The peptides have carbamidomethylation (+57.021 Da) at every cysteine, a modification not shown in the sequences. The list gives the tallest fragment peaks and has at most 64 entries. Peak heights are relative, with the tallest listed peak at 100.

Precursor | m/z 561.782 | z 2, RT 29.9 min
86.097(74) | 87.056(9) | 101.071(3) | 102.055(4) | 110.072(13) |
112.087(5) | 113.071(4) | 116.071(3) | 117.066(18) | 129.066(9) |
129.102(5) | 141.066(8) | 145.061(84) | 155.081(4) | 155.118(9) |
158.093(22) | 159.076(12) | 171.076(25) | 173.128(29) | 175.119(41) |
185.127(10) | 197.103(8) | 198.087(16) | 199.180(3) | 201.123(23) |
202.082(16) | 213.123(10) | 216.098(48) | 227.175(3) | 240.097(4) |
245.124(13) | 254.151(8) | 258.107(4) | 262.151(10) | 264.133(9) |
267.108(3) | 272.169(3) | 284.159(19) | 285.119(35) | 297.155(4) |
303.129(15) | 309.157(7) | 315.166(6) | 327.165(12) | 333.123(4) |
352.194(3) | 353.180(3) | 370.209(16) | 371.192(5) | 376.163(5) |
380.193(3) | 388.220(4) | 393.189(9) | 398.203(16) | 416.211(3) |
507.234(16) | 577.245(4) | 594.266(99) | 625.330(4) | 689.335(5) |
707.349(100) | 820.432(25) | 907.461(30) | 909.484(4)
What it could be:
1) SGASLLSNMSR	99%
Mods: none; Formula: C44H79N15O17S; Calculated monoisotopic mass: 1121.5499 Da; Organism: Homo sapiens; Measured neutral mass: 1121.549 Da
Fragment ions:
- immonium L/I, 86.10
- immonium N, 87.06
- int GA-CO, 101.07
- immonium R-NH3, 112.09
- a2, 117.07
- int GA, 129.07
- int AS-H2O, 141.07
- b2, 145.06
- y1-NH3, 158.09
- int AS, 159.08
- int SL-CO, 173.13
- y1, 175.12
- b3-H2O, 198.09
- int LL-CO, 199.18
- int SL, 201.12
- int SN, 202.08
- b3, 216.10
- int LL, 227.18
- y2-NH3, 245.12
- y2, 262.15
- b4-H2O, 285.12
- int LSN-H2O, 297.16
- b4, 303.13
- int LSN, 315.17
- int SNM, 333.12
- y3-NH3, 376.16
- a5, 388.22
- y3, 393.19
- b5-H2O, 398.20
- b5, 416.21
- y4, 507.23
- y5-NH3, 577.25
- y5, 594.27
- y6-H2O, 689.34
- y6, 707.35
- y7, 820.43
- y8, 907.46

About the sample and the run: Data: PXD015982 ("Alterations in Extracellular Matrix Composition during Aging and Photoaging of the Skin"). Derived from Homo sapiens. The sample: material: skin, hip. Enzyme used for proteolysis: trypsin. Data were collected on LTQ Orbitrap Velos.